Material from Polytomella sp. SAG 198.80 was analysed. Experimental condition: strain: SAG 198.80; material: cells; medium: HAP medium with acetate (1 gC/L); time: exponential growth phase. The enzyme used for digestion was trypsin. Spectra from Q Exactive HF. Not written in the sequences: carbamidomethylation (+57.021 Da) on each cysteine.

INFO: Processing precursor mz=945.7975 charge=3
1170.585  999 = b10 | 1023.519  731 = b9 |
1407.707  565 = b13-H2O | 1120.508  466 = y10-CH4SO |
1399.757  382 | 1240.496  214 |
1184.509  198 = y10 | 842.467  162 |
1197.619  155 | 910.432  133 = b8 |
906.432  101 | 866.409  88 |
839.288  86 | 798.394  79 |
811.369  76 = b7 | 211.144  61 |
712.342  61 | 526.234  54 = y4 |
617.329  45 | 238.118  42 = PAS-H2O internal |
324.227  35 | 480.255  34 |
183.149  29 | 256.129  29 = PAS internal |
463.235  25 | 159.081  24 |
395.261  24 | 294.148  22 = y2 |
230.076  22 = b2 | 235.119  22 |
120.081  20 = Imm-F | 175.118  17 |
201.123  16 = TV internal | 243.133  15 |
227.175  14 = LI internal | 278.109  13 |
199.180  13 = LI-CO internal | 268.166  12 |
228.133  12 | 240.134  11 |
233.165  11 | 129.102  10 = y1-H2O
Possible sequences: {"DNVPFHTVIFPASLIGTGEQWTMM(+15.99)K": "likely", "DNVPFHTVIFPASLIGTGEQWTM(+15.99)MK": "unlikely"}
The fragments leave the site open.
From protein: methionine--tRNA ligase (PPAR00522_LOCUS8870, A0A7S0UYL9)
Observed mass: 2834.371 Da